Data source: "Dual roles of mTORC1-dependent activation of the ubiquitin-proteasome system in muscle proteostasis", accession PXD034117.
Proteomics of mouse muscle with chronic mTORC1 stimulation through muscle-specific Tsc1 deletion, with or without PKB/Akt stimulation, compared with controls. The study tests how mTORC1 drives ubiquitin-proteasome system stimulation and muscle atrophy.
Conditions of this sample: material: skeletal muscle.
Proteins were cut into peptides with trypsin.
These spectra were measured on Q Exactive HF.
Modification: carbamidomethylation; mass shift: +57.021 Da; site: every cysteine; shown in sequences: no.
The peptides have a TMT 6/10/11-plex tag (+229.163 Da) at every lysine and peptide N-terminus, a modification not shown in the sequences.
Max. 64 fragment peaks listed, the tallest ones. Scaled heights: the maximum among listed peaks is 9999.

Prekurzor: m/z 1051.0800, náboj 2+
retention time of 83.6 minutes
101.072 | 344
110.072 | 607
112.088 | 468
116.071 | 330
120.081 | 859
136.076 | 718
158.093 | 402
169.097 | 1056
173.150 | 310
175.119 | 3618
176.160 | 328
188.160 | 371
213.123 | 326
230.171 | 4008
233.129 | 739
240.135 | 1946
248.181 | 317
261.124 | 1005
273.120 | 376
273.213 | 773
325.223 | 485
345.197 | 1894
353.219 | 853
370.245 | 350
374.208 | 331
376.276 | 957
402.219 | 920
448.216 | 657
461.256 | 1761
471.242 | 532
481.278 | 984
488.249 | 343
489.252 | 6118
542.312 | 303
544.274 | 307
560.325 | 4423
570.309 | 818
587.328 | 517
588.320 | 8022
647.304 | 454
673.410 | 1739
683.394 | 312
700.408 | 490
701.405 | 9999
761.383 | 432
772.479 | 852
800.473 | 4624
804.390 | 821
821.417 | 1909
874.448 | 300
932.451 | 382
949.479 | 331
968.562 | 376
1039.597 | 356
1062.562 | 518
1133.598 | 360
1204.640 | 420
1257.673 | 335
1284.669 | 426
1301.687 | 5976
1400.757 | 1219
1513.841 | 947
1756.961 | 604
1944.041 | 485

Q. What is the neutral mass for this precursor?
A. Computed: 2100.145 Da. Method: (m/z − 1.00728) × 2.

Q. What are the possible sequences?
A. DGSVLVPAALQPYLGTDR
Confidence in the match: 99%

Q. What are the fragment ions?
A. 701.405: b5; 588.320: b4; 489.252: b3; 1301.687: y12; 800.473: b6; 560.325: a4; 230.171: whole tag; 175.119: y1; 240.135: internal PAA; 821.417: y7; 345.197: b1; 461.256: a3; 673.410: a5; 1400.757: y13; 169.097: internal PA; 261.124: internal PY; 481.278: internal PAALQ; 1513.841: y14; 402.219: b2; 353.219: internal PAAL; 772.479: a6; 804.390: y7-NH3; 570.309: b4-H2O; 233.129: internal PY-CO; 136.076: Y immonium; 448.216: y4; 1756.961: y17; 471.242: b3-H2O; 1062.562: y9; 112.088: R-NH3 immonium; 647.304: internal PYLGTD; 1284.669: y12-NH3; 1204.640: y11; 158.093: y1-NH3; 932.451: y8-NH3; 968.562: b8; 273.120: y2-NH3; 1133.598: y10; 1039.597: b9; 101.072: Q immonium; 374.208: internal PYL; 949.479: y8; 683.394: b5-H2O; 544.274: y5-NH3